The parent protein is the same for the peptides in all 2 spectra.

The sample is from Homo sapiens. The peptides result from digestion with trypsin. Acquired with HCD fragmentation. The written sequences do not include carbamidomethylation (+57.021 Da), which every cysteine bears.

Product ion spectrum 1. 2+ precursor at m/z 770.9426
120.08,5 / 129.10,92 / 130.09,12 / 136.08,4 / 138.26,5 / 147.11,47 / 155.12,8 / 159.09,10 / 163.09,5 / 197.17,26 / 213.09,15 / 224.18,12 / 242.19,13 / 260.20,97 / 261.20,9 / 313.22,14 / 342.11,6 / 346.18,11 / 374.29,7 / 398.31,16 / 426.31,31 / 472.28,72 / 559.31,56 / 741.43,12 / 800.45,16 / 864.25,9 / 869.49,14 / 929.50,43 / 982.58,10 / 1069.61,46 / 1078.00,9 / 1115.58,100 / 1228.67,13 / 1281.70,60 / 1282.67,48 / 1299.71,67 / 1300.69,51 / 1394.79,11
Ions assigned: 147.11 [y1 +K], 260.20 [y2 +I], 472.28 [y4 +PD], 559.31 [y5 +S], 800.45 [y7 +QL], 929.50 [y8 +E], 1115.58 [y9 +W], 1228.67 [y10 +I], 1299.71 [y11 +A], 242.19 [b2 +KL], 313.22 [b3 +A], 426.31 [b4 +I], 741.43 [b6 +WE], 869.49 [b7 +Q], 982.58 [b8 +L], 1069.61 [b9 +S], 1281.70 [b11 +PD], 1394.79 [b12 +I], 129.10 [y1-H2O], 130.09 [y1-NH3], 1282.67 [y11-NH3], 224.18 [b2-H2O], 398.31 [a4], 213.09 [internal-PD], 159.09 [imm W]
Candidate sequences:
1) KLAIWEQLSPDIK	99%

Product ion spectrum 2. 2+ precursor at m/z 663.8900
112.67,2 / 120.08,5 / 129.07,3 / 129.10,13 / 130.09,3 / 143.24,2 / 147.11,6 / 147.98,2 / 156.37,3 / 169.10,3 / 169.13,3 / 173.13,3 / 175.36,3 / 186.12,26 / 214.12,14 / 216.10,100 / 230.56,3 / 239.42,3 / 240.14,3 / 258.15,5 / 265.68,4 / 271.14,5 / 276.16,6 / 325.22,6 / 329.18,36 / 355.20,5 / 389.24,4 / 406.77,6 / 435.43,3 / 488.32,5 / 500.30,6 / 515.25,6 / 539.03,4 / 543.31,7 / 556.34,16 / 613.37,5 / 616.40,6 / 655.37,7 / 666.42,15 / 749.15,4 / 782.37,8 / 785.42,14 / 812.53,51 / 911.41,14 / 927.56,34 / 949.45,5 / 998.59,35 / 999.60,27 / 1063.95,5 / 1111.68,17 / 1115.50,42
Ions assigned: 147.11 [y1 +K], 276.16 [y2 +E], 389.24 [y3 +I], 488.32 [y4 +V], 616.40 [y5 +K], 812.53 [y7 +PV], 406.77 [y7++], 927.56 [y8 +D], 998.59 [y9 +A], 1111.68 [y10 +L], 556.34 [y10++], 613.37 [y11++ +N], 216.10 [b2 +TN], 329.18 [b3 +L], 515.25 [b5 +AD], 129.10 [y1-H2O], 130.09 [y1-NH3], 258.15 [y2-H2O], 655.37 [p-NH3++], 325.22 [internal-PVK]
Candidate sequences:
1) TNLADPVKVIEK	99%

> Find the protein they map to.
Dehydrogenase/reductase SDR family member 9 (DHRS9, Q9BPW9).

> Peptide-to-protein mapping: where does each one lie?
TNLADPVKVIEK (211-222), KLAIWEQLSPDIK (223-235).

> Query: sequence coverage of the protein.
They cover 25 of 319 residues (8%).